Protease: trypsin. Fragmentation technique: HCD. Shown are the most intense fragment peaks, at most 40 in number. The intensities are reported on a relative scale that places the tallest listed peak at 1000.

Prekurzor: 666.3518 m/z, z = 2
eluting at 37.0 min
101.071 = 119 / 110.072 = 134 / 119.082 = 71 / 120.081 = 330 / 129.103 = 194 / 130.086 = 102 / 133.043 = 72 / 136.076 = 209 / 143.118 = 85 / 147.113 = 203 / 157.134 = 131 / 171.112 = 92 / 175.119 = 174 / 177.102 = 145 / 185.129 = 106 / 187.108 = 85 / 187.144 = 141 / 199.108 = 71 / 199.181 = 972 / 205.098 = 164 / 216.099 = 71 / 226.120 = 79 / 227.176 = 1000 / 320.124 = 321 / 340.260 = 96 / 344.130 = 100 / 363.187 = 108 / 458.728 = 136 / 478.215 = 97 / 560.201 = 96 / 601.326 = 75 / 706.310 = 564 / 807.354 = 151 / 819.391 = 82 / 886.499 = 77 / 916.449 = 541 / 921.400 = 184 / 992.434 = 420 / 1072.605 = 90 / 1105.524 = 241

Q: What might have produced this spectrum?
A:
  ILIANTPMDTDK, 99%

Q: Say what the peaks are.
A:
129.103 → y1-H2O
130.086 → y1-NH3
147.113 → y1
157.134 → internal IA-CO
171.112 → internal TP-CO
185.129 → internal IA
199.108 → internal TP
199.181 → a2
216.099 → internal NT
227.176 → b2
340.260 → b3
344.130 → internal PMD
363.187 → y3
478.215 → y4
560.201 → internal PMDTD
706.310 → y6
807.354 → y7
921.400 → y8
992.434 → y9
1105.524 → y10

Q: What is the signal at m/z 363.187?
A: m/z 363.187 is assigned as y3, that is, the last 3 residues (TDK), charge 1+.